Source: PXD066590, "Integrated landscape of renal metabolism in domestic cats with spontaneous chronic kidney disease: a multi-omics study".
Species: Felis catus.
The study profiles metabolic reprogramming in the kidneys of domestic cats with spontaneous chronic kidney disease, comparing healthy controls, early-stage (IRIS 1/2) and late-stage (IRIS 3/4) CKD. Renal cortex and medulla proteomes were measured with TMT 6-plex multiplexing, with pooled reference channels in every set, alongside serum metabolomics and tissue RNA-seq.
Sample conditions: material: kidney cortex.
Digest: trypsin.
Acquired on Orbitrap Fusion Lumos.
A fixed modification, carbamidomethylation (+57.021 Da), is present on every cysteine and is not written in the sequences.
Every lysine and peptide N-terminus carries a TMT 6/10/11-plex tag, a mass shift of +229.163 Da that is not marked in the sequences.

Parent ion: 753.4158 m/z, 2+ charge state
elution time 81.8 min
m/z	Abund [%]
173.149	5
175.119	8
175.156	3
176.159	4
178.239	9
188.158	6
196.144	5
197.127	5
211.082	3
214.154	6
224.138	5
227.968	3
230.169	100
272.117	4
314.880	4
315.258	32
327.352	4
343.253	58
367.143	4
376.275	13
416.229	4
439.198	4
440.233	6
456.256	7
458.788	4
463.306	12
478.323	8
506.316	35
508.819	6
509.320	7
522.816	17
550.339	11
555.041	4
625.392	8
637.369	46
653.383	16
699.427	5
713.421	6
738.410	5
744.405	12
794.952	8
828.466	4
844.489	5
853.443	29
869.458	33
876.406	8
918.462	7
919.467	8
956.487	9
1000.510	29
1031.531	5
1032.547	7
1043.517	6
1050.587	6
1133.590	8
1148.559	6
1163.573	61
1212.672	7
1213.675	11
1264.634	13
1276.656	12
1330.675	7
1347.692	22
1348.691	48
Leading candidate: IYFTDSSSK
Reliability: confident
PTMs: only the fixed ones
Formula: C63[13C]8H110N12[15N]2O21
Matched intensity: 60%
Cleavages seen: 7 of 8
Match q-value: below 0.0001
Order taken from the database: T4-D5
Fragment annotation:
230.169	tag ion
315.258	a1
343.253	b1
376.275	y1
463.306	y2
478.323	a2
506.316	b2
550.339	y3
625.392	a3
637.369	y4
653.383	b3
744.405	p-18^2
853.443	y6
869.458	b5
956.487	b6
1000.510	y7
1043.517	b7
1163.573	y8